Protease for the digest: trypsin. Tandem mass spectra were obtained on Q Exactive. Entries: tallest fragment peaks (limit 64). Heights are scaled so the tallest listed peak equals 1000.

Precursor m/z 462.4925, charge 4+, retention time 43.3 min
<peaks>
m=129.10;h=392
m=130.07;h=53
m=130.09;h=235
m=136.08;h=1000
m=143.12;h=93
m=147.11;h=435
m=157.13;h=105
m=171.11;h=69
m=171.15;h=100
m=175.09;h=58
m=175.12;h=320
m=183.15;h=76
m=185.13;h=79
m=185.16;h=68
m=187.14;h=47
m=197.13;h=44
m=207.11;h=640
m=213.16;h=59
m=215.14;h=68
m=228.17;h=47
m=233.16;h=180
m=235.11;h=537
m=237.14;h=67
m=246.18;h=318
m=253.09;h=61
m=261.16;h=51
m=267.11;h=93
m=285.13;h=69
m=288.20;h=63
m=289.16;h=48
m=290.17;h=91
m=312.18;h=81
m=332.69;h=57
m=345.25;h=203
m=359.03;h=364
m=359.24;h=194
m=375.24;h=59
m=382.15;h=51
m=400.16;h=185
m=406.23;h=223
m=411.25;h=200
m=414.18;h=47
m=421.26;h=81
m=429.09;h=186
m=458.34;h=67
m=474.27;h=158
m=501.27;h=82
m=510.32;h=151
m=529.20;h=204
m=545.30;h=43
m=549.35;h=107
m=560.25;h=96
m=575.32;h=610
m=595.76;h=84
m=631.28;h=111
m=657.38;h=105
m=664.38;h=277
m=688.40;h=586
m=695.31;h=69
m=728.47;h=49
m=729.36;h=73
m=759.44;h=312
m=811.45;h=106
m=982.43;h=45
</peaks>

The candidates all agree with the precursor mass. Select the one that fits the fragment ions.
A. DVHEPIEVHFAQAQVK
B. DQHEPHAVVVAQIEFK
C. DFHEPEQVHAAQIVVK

The answer is DFHEPEQVHAAQIVVK, option C. Matched ions (b and y): 2 for A, 2 for B and 12 for C.

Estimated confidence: 99%
What each peak is:
147.11	y1
246.18	y2
345.25	y3
458.34	y4
728.47	y7
400.16	b3
529.20	b4
982.43	b8
560.25	b9^2
595.76	b10^2
631.28	b11^2
695.31	b12^2
129.10	y1-H2O
130.09	y1-NH3
228.17	y2-H2O
382.15	b3-H2O
235.11	a2
414.18	int FHE